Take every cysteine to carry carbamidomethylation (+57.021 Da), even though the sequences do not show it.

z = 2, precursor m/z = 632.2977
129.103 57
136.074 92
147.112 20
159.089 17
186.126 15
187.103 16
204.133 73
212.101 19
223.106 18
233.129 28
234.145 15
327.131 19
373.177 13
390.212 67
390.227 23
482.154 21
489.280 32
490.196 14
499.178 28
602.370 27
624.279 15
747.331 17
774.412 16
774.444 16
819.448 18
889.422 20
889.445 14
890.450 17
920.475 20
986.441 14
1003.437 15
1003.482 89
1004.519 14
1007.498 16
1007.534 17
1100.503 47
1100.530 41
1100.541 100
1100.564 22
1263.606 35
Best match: YPNDGDIVWGK, probability 0.99
Mods: none
Formula: C58H82N14O18
Calculated monoisotopic mass: 1262.5932 Da
Error: -9.7 ppm
What each peak is: y(1)-H2O (129.103); imm(Y) (136.074); y(1) (147.112); imm(W) (159.089); y(2) (204.133); int. PN (212.101); a(2) (233.129); int. PND (327.131); y(3) (390.212); y(4) (489.280); b(4) (490.196); int. PNDGD (499.178); y(5) (602.370); y(7) (774.412); y(8) (889.445); y(9) (1003.482); y(10) (1100.541)

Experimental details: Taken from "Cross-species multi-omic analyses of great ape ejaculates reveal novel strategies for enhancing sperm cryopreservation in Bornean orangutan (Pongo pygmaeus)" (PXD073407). Species in the dataset: Pan troglodytes and Pongo pygmaeus. Peptides were produced with trypsin as the protease. Acquisition instrument: Orbitrap Fusion.